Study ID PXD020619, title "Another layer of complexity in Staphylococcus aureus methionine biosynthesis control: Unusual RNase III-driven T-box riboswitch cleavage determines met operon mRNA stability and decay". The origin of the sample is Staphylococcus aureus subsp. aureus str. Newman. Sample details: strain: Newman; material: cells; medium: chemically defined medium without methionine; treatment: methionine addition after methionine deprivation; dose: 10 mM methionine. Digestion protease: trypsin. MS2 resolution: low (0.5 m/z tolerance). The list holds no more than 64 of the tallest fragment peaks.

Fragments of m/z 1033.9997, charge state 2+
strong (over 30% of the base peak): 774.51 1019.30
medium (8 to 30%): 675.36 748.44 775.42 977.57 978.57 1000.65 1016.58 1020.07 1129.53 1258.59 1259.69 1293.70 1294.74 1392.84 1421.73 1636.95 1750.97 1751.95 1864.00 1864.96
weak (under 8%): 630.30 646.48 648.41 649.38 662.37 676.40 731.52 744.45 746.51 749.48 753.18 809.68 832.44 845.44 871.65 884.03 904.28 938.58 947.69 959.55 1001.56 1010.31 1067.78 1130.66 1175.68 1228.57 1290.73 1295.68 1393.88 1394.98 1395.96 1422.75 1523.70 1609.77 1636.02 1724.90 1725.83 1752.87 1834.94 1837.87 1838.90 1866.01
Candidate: [Delta:H(2)C(2)]-SFREEVPEEEYTIDIGK
Est. probability: 75%
Other contenders: none found
Neutral mass: 2065.985 Da
Assigned peaks: {"646.48": "y6", "675.36": "b5", "676.40": "b5 isotope", "746.51": "a6", "774.51": "b6", "775.42": "b6 isotope", "809.68": "y7", "871.65": "b7", "904.28": "y15++", "938.58": "y8", "977.57": "y16++", "1000.65": "b8", "1001.56": "b8 isotope", "1067.78": "y9", "1129.53": "b9", "1130.66": "b9 isotope", "1258.59": "b10", "1259.69": "b10 isotope", "1293.70": "y11", "1294.74": "y11 isotope", "1392.84": "y12", "1393.88": "y12 isotope", "1421.73": "b11", "1422.75": "b11 isotope", "1636.02": "b13", "1636.95": "b13 isotope", "1750.97": "b14", "1751.95": "b14 isotope", "1864.00": "b15", "1864.96": "b15 isotope"}